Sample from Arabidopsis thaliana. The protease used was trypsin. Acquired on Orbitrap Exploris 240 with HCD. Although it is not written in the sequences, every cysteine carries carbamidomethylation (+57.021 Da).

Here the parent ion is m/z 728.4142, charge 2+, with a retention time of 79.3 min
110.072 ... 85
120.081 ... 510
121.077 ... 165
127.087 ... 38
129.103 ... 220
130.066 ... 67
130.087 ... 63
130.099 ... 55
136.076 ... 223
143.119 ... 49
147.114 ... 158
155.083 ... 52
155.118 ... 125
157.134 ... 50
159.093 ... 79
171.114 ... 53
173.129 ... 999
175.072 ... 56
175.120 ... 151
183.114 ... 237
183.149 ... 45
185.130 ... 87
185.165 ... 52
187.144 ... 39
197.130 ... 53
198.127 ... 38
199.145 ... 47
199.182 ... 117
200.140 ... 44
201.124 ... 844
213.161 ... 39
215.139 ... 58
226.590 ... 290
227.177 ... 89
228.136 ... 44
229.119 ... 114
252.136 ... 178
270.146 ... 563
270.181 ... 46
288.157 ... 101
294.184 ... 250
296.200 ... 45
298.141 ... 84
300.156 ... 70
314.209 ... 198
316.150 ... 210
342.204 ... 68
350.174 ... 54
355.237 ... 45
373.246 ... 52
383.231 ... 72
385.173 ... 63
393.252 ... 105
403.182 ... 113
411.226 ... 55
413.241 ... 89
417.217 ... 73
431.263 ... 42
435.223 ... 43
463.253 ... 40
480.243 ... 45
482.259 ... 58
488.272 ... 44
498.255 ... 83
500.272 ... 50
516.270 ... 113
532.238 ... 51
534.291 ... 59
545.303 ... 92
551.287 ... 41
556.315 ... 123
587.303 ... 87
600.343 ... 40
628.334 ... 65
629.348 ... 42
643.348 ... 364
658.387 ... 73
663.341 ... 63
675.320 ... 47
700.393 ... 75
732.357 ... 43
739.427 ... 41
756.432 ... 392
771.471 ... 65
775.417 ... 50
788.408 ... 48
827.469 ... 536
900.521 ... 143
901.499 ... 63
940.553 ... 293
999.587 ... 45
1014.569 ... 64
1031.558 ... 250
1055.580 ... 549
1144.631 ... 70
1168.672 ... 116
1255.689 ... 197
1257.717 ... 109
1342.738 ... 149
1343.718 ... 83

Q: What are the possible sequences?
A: LSSLDLAISYVFK - high

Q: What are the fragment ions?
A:
120.081	imm F
129.103	y1-H2O
130.087	y1-NH3
136.076	imm Y
147.114	y1
157.134	internal LA-CO
173.129	a2
175.072	internal SS
183.114	b2-H2O
185.130	internal LA
201.124	b2
229.119	internal LD
270.146	b3-H2O
288.157	b3
294.184	y2
298.141	internal SLD-H2O
300.156	internal DLA
316.150	internal SLD
342.204	internal LDL
350.174	internal SYV
383.231	b4-H2O
393.252	y3
403.182	internal SSLD
413.241	internal LDLA
435.223	internal AISY
488.272	a5
498.255	b5-H2O
516.270	b5
556.315	y4
629.348	b6
643.348	y5
700.393	b7
756.432	y6
827.469	y7
940.553	y8
1055.580	y9
1144.631	b11-H2O
1168.672	y10
1255.689	y11
1342.738	y12

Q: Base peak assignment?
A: m/z 173.129 is due to a2, that is, the first 2 residues (LS), charge 1+, minus CO.